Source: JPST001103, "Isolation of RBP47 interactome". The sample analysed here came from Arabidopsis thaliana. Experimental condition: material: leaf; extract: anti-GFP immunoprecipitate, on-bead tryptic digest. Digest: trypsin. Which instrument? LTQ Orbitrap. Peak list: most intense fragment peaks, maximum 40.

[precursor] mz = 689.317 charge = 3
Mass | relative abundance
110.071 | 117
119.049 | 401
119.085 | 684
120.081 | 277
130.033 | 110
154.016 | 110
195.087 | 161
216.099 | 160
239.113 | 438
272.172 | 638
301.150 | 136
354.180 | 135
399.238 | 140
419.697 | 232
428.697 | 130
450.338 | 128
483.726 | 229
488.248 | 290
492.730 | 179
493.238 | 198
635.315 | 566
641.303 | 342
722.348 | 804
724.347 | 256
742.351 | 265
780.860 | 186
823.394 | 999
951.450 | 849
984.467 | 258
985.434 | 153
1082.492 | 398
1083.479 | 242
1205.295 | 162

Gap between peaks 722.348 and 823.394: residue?
For a gap of 101.046, the match is threonine (T), with residue mass 101.048.

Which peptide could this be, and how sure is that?
HTPGTFTNQMQTSFSEPR, probability 99%

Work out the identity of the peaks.
110.071 H immonium; 120.081 F immonium; 216.099 internal TN; 239.113 b2; 272.172 y2; 419.697 b8-H2O++; 428.697 b8++; 483.726 b9-H2O++; 488.248 y4; 492.730 b9++; 635.315 y5; 641.303 b6; 722.348 y6; 724.347 b7-H2O; 742.351 b7; 823.394 y7; 951.450 y8; 1082.492 y9

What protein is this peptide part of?
Small ribosomal subunit protein uS2z (RPSaA, Q08682), residues 107 to 124 (other genes whose proteins hold it: 5).

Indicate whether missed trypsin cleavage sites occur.
None were missed.

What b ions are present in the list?
b2, b6, b7, b8 and b9.

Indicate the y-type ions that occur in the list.
y2, y4, y5, y6, y7, y8 and y9.